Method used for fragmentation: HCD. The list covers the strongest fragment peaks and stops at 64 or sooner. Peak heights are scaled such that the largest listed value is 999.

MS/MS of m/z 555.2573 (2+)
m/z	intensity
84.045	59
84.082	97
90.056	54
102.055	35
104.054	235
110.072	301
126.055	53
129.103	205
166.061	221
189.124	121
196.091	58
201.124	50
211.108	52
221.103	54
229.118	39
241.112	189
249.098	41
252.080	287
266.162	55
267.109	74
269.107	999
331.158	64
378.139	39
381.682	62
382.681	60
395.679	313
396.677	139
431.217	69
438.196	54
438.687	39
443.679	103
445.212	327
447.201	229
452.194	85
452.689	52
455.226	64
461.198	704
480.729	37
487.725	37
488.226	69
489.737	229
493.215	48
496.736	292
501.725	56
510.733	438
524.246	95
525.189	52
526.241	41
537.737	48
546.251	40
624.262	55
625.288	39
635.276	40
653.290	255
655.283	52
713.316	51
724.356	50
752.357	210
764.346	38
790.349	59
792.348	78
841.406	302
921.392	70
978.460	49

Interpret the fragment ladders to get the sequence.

From precursor m/z 555.2573 and charge 2+, the neutral mass comes to 1108.500 Da.

y-ion series, C-terminus onward, starting at 19.018 (water plus a proton):
y1 90.056: +71.038 = A
y2 189.124: +99.068 = V
y4 455.226: +266.102 = a gap consistent with E + H
y6 713.316: +258.090 = a mass that would fit E + E
y7 841.406: +128.090 = K
y8 978.460: +137.054 = H
Last y -> MH+ (whole peptide): 131.05 = M

b ions read from the N-terminal end; the starting point is a proton (1.007):
b2 269.107: +268.100 = a gap consistent with H + M
b4 526.241: +257.134 = a gap consistent with A + W, or E + K, or R + T
b5 655.283: +129.042 = E
b6 792.348: +137.065 = H
b7 921.392: +129.044 = E
End of the b ladder to MH+ - H2O: 170.10 = a gap consistent with A + V, or G + L/I

From b 526.241, y 713.316 and the neutral mass: 129.04 = E

The matched peptide is MHKEEHEVA, calculated mass 1108.497 Da.

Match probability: 0.99
Peak annotations: 84.05 = imm(E-H2O) | 84.08 = imm(K-NH3) | 90.06 = y1 | 102.06 = imm(E) | 104.05 = imm(M) | 110.07 = imm(H) | 189.12 = y2 | 201.12 = internal EV-CO | 211.11 = internal EV-H2O | 229.12 = internal EV | 241.11 = a2 | 249.10 = internal EH-H2O | 266.16 = internal HK | 267.11 = internal EH | 269.11 = b2 | 396.68 = b6(2+) | 452.19 = b7-H2O(2+) | 452.69 = b7-NH3(2+) | 455.23 = y4 | 461.20 = b7(2+) | 480.73 = y8-H2O(2+) | 489.74 = y8(2+) | 501.73 = b8-H2O(2+) | 510.73 = b8(2+) | 524.25 = internal HKEE | 526.24 = b4 | 546.25 = p-H2O(2+) | 655.28 = b5 | 713.32 = y6 | 792.35 = b6 | 841.41 = y7 | 921.39 = b7 | 978.46 = y8